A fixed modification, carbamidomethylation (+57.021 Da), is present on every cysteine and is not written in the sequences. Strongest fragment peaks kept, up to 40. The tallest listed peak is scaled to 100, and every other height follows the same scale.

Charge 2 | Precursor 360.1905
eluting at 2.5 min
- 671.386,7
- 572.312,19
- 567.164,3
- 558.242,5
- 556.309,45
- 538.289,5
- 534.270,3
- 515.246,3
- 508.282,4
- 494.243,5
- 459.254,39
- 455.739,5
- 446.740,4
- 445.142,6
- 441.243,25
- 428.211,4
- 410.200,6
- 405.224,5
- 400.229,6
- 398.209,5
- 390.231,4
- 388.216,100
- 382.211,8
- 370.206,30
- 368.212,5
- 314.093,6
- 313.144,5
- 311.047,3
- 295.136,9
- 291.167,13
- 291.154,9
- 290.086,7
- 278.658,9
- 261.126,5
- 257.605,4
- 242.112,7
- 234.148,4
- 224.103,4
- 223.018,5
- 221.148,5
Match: YPAPGSK
How sure: secure, 99%
Close rivals: none
Formula: C33H50N8O10; Mass error: +2.0 ppm; Explained intensity: 64%; Bond coverage: 5 of 6; Protein match: Carbohydrate binding family 6 (Cthe_2193, A3DHG6); Protein positions: 100-106; Species: Acetivibrio thermocellus; Neutral mass: 718.366 Da
Peak identities:
224.103  internal PGS-H2O
234.148  y2
242.112  internal PGS
261.126  b2
278.658  y6++
291.167  y3
370.206  y4-H2O
388.216  y4
441.243  y5-H2O
459.254  y5
538.289  y6-H2O
556.309  y6

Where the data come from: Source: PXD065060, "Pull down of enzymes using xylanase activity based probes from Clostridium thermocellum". This sample is of Acetivibrio thermocellus DSM 2360 origin. Experimental condition: strain: DSM 2360; material: secretome; medium: MTC medium with cellobiose. The sample was digested using trypsin. Spectra were acquired on timsTOF HT.